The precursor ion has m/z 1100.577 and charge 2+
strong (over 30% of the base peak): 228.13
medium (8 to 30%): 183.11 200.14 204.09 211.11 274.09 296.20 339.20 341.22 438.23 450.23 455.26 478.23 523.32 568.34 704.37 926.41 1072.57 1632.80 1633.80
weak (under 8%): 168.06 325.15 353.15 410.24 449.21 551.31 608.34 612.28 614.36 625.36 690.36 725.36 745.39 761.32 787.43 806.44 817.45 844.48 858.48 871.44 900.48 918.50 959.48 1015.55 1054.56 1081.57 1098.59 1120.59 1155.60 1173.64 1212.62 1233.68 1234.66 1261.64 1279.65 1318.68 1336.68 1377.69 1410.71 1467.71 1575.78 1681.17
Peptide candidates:
#1 INLNLGPTPIQIHDLTYMF [90%]
Modified residues: none
Theoretical neutral mass: 2199.1398 Da
Bonds covered: 7 of 18
Cleavage: one end was not made by the enzyme
Order not fixed by the main ion series: I1-N2, P7-T8, P9-I12, H13-F19
Peak identities: 228.13 [b_2] | 455.26 [b_4] | 341.22 [b_3] | 200.14 [a_2] | 438.23 [b_4-NH3] | 339.20 [PIQ internal] | 211.11 [b_2-NH3] | 1633.80 [y_14 isotope] | 704.37 [PIQIHD internal] | 926.41 [y_7] | 1632.80 [y_14] | 568.34 [b_5] | 1377.69 [y_11] | 1575.78 [y_13] | 608.34 [b_6-NH3] | 551.31 [b_5-NH3] | 625.36 [b_6] | 806.44 [b_8-NH3]

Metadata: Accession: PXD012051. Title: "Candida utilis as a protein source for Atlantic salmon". The sample was sourced from Salmo salar. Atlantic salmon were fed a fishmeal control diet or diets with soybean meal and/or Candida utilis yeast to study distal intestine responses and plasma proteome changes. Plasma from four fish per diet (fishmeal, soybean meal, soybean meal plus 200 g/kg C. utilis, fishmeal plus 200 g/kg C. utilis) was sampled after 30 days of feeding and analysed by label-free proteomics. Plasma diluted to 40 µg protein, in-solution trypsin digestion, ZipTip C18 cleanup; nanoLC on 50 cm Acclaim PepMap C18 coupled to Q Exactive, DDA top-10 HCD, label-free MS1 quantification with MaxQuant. Recorded for this sample: material: blood plasma. Proteins were digested with trypsin. Measurements were performed with Q Exactive as the instrument.